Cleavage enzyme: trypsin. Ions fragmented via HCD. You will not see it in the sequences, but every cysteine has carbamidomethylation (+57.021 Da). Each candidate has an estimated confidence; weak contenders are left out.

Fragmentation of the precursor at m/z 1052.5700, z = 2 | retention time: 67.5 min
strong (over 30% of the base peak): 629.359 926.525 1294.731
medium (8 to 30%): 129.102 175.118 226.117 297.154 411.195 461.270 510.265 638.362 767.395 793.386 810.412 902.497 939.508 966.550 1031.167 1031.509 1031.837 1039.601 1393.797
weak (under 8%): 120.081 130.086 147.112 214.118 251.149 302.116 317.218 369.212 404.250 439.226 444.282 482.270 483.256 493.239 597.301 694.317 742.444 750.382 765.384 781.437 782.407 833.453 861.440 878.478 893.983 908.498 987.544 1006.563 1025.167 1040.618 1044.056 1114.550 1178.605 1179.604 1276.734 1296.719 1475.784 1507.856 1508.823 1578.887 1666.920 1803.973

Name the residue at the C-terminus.
K, lysine.

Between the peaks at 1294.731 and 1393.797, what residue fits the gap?
The separation is 99.066, consistent with valine (V) at residue mass 99.068.

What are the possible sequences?
[Carbamyl]-EKPQANVPSALPSLPAGSGLK, probability 0.99

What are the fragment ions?
y14 (1294.731); y7 (629.359); y10 (926.525); int(PQANV) (510.265); y19(2+) (902.497); y20(2+) (966.550); y1-H2O (129.102); int(PQAN) (411.195); b7 (810.412); int(PQ) (226.117); int(PQA) (297.154); y15 (1393.797); y5 (461.270); b7-NH3 (793.386); y11 (1039.601); precursor-NH3(2+) (1044.056); y16 (1507.856); b6-NH3 (694.317); int(NV) (214.118); b14 (1475.784); y3 (317.218); y17-NH3(2+) (781.437); a7 (782.407); y1 (147.112); y17 (1578.887); int(PAGSGL) (483.256); b11 iso1 (1179.604); y4 (404.250); y8 (742.444); int(PSAL) (369.212); b5 (597.301); y19 (1803.973); y14-H2O (1276.734); y1-NH3 (130.086); y19-NH3(2+) (893.983); b11 (1178.605)